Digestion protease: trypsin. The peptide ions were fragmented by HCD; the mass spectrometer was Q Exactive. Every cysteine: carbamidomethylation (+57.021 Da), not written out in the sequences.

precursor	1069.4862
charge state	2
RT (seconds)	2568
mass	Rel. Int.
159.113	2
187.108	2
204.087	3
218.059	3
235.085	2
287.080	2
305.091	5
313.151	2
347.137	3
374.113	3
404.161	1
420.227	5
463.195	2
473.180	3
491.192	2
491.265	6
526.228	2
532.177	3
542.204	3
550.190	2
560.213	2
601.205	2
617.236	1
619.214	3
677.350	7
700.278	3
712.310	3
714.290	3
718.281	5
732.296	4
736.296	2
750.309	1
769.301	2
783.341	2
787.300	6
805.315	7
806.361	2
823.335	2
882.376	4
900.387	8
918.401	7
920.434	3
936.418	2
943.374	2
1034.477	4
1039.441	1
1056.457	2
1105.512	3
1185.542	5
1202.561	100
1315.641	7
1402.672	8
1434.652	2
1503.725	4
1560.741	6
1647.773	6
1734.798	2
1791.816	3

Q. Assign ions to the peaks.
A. {"1202.561": "y10", "1402.672": "y12", "1315.641": "y11", "677.350": "y5", "918.401": "b10-18", "805.315": "b9-18", "491.265": "y4", "1560.741": "y14", "1647.773": "y15", "420.227": "y3", "718.281": "b8-18", "305.091": "internal CGS", "1185.542": "y10-17", "1503.725": "y13", "1034.477": "y8", "920.434": "y7", "218.059": "internal CG", "347.137": "b3", "1105.512": "y9", "1791.816": "y17", "473.180": "b5-18", "712.310": "internal PANNEW", "736.296": "b8", "526.228": "internal PANNE", "560.213": "b6-18", "287.080": "internal CGS-18", "159.113": "a2", "823.335": "b9", "936.418": "b10", "491.192": "b5", "1734.798": "y16", "187.108": "b2", "463.195": "a5", "404.161": "b4", "617.236": "b7-18"}

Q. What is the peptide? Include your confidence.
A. SVCGSSGTSIPANNEWACLK
P(correct): 99%